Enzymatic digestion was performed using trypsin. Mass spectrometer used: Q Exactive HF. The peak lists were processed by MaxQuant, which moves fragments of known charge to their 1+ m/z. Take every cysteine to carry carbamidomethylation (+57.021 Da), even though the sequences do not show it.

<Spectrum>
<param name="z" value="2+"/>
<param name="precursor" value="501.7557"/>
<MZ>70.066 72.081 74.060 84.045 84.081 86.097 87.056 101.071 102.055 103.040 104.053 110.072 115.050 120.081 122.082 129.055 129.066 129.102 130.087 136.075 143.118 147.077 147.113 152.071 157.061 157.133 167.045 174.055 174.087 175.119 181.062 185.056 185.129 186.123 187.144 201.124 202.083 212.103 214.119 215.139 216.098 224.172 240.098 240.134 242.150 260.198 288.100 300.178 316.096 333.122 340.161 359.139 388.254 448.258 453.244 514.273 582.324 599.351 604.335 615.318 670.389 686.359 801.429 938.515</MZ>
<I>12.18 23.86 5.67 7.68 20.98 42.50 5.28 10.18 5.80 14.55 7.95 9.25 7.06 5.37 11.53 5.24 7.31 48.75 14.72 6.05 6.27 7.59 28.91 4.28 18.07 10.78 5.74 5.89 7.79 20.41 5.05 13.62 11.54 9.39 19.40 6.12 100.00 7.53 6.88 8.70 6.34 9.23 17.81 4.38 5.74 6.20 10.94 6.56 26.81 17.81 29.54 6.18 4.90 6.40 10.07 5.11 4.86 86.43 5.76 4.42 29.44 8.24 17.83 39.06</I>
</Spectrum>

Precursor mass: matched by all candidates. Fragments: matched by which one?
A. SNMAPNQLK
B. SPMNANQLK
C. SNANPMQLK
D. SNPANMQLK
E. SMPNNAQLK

The peptide is SNMAPNQLK (A).

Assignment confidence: secure
Marked peaks:
imm P	70.066
imm Q-NH3	84.045
imm K-NH3	84.081
imm L/I	86.097
imm N	87.056
imm Q	101.071
imm M	104.053
y1-H2O	129.102
y1-NH3	130.087
y1	147.113
a2	174.087
b2-NH3	185.056
b2	202.083
int(PN)	212.103
int(QL)	242.150
y2	260.198
y5++	300.178
b3-NH3	316.096
b3	333.122
int(PNQ)	340.161
y3	388.254
int(PNQL)	453.244
y5-NH3	582.324
y5	599.351
y6	670.389
y7	801.429